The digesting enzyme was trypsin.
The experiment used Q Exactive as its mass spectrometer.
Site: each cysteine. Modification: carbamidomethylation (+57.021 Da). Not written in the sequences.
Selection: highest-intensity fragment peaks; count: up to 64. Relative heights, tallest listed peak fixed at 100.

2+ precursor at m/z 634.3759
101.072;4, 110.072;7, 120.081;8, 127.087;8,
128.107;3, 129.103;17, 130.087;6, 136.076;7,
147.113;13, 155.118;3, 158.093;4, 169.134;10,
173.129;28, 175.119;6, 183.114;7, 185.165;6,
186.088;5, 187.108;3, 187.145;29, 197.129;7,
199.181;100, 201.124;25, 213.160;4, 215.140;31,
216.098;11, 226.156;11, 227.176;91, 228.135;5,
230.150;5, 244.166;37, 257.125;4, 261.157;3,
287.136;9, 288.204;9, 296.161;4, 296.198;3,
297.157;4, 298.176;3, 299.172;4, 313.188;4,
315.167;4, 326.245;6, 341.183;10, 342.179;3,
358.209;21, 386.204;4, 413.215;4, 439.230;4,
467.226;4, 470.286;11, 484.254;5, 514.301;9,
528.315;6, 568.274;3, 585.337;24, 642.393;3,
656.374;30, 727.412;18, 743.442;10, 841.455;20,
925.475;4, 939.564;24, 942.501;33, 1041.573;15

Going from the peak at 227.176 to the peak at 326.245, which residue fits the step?
Peak-to-peak difference 99.069; matches valine (V), residue mass 99.068.

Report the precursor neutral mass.
It is 1266.737 Da, since (m/z − 1.00728) × 2 gives that value.

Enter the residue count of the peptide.
13 residues in total.

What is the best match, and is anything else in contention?
LLVTNAAGGLNPK
Estimated confidence: high, 99%
Alternative assignments: none in contention

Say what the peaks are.
- 147.113: y1 +K
- 244.166: y2 +P
- 358.209: y3 +N
- 528.315: y5 +GL
- 585.337: y6 +G
- 656.374: y7 +A
- 727.412: y8 +A
- 841.455: y9 +N
- 942.501: y10 +T
- 1041.573: y11 +V
- 227.176: b2 +LL
- 326.245: b3 +V
- 129.103: y1-H2O
- 130.087: y1-NH3
- 226.156: y2-H2O
- 341.183: y3-NH3
- 925.475: y10-NH3
- 199.181: a2
- 158.093: int NA-CO
- 173.129: int VT-CO
- 183.114: int VT-H2O
- 185.165: int LV-CO
- 186.088: int NA
- 201.124: int VT
- 213.160: int LV
- 216.098: int TN
- 228.135: int LN
- 257.125: int NAA
- 287.136: int TNA
- 297.157: int VTN-H2O
- 299.172: int AGGL
- 315.167: int VTN
- 342.179: int GGLN
- 386.204: int VTNA

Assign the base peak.
The identity of the m/z 199.181 peak is a2: the first 2 residues (LL), charge 1+, minus CO.

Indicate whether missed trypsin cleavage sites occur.
Missed cleavages: none.

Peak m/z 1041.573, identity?
That peak, m/z 1041.573, is y11: the last 11 residues (VTNAAGGLNPK), charge 1+.

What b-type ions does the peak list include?
b2 and b3.